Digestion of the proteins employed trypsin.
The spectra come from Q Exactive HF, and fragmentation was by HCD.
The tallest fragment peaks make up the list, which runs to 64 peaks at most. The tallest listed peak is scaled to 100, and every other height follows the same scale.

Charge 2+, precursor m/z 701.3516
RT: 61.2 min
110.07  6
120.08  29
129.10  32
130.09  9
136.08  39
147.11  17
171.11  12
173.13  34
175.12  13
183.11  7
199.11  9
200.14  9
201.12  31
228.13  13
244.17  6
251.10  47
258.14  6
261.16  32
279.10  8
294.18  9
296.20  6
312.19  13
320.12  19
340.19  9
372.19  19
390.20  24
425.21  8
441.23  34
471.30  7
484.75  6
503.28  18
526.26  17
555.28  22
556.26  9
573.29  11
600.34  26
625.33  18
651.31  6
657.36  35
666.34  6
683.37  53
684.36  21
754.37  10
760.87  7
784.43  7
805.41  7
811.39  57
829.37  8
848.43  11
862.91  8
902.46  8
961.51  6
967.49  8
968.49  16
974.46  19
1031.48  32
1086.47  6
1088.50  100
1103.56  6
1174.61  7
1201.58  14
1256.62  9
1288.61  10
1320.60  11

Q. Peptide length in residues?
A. 13 residues.

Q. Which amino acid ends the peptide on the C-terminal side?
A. Arginine, symbol R.

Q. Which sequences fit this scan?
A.
- LSIGGYGEVTYSR (prob. 99%)

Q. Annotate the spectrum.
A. y1 = 175.12, y3 = 425.21, y4 = 526.26, y5 = 625.33, y6 = 754.37, y7 = 811.39, y8 = 974.46, y9 = 1031.48, y10 = 1088.50, y11 = 1201.58, y12 = 1288.61, b2 = 201.12, b2-H2O = 183.11, b3-H2O = 296.20, a2 = 173.13, internal-IGG = 228.13, internal-SIG = 258.14, immonium Y = 136.08

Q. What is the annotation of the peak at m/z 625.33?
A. m/z 625.33 = y5; the last 5 residues (VTYSR), charge 1+.

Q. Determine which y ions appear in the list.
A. y1, y3, y4, y5, y6, y7, y8, y9, y10, y11 and y12.